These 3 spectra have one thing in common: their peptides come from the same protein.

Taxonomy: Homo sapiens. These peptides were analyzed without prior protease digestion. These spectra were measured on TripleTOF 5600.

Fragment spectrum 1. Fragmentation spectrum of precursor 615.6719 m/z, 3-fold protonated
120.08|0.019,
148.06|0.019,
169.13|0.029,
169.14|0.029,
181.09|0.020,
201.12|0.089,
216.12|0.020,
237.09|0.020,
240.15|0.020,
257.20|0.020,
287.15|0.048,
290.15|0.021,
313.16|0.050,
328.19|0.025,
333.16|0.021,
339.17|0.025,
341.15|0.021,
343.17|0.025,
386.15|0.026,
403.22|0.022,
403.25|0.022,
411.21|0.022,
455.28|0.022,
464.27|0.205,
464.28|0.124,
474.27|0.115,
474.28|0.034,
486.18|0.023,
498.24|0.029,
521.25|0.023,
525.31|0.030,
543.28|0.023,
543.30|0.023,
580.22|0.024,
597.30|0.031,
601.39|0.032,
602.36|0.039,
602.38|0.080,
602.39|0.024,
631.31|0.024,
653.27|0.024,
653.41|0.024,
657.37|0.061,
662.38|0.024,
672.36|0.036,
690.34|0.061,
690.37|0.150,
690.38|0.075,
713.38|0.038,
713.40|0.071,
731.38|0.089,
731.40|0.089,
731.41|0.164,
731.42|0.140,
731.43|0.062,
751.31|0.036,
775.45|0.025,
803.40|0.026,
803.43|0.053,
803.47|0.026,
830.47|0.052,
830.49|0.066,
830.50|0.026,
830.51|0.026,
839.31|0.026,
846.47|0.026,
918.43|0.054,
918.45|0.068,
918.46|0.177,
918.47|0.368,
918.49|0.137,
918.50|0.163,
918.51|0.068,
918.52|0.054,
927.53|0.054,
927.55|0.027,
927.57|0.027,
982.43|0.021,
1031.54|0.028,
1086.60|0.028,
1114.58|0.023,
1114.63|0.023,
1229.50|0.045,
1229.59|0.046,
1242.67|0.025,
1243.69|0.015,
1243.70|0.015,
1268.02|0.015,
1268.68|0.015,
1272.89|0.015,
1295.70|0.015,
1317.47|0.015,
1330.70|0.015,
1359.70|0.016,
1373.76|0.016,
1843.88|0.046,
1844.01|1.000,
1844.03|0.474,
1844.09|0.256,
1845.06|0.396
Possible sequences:
  DLFRGTLDPVEKALRD [99%]
Peaks accounted for: b8 918.47 | y8++ 464.27 | y6 731.41 | b6 690.37 | y4 474.27 | a2 201.12 | y6-H2O 713.40 | y12++ 657.37 | y8 927.53 | b7 803.43 | y7 830.47 | y5 602.36 | b13-NH3++ 713.38 | b6-H2O 672.36 | internal-LFRG 474.28 | internal-PVEKA 525.31 | a10 1086.60 | a7 775.45 | b10 1114.58 | y3 403.22 | y2 290.15 | immonium F 120.08 | y12-H2O 1295.70

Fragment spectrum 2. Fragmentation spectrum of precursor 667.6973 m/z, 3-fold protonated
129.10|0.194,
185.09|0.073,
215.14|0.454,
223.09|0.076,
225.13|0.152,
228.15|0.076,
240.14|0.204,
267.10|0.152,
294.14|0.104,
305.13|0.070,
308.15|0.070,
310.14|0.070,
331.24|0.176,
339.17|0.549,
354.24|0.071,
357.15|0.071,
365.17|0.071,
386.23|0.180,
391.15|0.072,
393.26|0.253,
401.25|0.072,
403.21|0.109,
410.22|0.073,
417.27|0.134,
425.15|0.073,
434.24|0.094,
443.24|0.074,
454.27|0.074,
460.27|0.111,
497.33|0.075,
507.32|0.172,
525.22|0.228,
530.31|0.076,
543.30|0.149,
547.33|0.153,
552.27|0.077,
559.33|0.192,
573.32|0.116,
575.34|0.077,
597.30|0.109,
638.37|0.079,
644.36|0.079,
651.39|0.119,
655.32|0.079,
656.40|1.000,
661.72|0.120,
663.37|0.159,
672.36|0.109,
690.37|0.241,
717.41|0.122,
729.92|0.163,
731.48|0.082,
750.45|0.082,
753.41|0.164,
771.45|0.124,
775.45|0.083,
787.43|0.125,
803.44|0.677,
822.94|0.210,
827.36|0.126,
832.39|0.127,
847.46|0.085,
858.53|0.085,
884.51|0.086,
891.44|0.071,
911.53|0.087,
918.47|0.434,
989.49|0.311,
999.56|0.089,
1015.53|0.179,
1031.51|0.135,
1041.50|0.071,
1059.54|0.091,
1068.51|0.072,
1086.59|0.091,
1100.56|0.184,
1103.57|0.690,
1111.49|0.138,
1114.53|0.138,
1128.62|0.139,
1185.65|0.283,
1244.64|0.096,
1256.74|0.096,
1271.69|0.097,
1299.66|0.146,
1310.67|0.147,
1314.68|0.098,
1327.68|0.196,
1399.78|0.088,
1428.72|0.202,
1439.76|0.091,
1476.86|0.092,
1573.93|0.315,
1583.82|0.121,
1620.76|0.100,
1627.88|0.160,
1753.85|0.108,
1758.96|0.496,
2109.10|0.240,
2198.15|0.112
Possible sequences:
  ELNADLFRGTLDPVEKAL [99%]
Peaks accounted for: y6 656.40 | b3-H2O 339.17 | y16 1758.96 | a2 215.14 | b5-H2O 525.22 | y15++ 822.94 | b12-H2O 1327.68 | y5 559.33 | b10-NH3 1100.56 | y7++ 386.23 | y3 331.24 | y7-H2O 753.41 | y13++ 729.92 | y15-NH3 1627.88 | b2-H2O 225.13 | y14++ 787.43 | y7 771.45 | y4 460.27 | y8-NH3++ 434.24 | y8 884.51 | y6-H2O 638.37 | internal-PVEK 454.27 | y4-NH3 443.24 | b16-NH3++ 891.44

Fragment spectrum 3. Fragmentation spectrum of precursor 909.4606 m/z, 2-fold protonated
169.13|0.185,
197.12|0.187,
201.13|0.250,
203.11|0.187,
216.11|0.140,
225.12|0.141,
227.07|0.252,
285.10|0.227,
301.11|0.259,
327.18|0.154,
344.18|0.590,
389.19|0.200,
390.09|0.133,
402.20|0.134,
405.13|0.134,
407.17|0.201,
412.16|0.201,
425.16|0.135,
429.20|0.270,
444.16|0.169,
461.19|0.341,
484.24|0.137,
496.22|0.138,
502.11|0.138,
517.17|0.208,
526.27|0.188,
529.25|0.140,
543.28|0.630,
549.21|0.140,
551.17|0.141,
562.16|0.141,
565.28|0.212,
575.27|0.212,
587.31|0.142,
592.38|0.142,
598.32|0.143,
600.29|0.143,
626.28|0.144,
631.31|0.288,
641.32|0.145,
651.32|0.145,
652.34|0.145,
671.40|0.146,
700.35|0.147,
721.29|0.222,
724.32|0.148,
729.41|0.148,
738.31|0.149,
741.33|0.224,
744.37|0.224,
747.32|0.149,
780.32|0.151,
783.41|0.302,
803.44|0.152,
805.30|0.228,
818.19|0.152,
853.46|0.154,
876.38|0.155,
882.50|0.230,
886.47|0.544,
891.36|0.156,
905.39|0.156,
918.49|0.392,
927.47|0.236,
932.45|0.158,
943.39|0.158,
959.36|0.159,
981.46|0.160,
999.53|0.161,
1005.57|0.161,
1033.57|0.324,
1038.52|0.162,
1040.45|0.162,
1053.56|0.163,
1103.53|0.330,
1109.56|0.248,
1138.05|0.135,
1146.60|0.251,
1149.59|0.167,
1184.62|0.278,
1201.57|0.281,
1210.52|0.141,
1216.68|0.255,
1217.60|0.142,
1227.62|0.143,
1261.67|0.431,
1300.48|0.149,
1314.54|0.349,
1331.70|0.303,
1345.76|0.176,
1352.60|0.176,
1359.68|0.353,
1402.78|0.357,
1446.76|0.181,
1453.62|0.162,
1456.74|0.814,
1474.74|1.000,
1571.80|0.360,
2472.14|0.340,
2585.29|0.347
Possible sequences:
  EELNADLFRGTLDPVE [99%]
Peaks accounted for: b13 1474.74 | b13-H2O 1456.74 | y3 344.18 | y8 886.47 | y11 1261.67 | b14 1571.80 | b12 1359.68 | y9 1033.57 | a12 1331.70 | y11++ 631.31 | internal-NAD 301.11 | y10 1146.60 | y10-NH3++ 565.28 | y13 1446.76 | b8 932.45

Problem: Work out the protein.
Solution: Heat shock cognate 71 kDa protein (HSPA8, P11142).

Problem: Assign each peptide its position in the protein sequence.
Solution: EELNADLFRGTLDPVE (303-318), ELNADLFRGTLDPVEKAL (304-321), DLFRGTLDPVEKALRD (308-323).

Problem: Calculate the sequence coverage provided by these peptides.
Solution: The covered part amounts to 21 of 646 residues (3%).